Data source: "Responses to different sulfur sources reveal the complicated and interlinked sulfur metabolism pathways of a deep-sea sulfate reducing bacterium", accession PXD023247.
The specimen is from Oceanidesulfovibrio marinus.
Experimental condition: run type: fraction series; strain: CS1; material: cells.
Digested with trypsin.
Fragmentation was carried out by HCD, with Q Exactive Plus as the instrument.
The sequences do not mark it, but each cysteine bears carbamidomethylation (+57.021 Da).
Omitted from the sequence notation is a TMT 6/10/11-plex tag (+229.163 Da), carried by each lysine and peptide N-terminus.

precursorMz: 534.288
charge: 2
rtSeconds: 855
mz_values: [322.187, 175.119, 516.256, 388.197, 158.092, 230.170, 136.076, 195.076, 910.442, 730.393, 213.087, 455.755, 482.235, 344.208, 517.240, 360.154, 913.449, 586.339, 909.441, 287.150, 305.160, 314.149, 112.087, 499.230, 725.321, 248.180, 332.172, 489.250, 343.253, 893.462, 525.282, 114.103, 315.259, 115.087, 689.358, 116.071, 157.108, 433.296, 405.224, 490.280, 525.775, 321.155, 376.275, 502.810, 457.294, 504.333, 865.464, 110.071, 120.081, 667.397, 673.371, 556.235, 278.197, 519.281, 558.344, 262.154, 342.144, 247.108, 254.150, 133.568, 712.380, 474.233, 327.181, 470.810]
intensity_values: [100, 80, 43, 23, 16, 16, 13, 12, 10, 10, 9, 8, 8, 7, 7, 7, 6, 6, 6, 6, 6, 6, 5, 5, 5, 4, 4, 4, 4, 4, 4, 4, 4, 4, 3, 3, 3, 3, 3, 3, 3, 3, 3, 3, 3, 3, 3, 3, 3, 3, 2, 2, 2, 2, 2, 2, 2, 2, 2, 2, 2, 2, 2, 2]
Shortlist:
  INESGYR 0.99
Calculated mass: 1066.5610 Da
Intensity explained: 37%
Bond coverage: 6 of 6
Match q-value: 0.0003
Observed mass: 1066.561 Da
Order not shown by the fragments: none
Peak annotations: y_1 175.119, y_1-NH3 158.092, cleaved tag 230.170, imm Y 136.076, b_5 730.393, y_4 482.235, b_3 586.339, imm R-NH3 112.087, y_6 725.321, b_1 343.253, b_6 893.462, prec-H2O++ 525.282, a_1 315.259, y_1-H2O 157.108, prec-NH3++ 525.775, y_2-NH3 321.155, b_2 457.294, a_6 865.464, b_4 673.371, a_3 558.344, b_5-H2O 712.380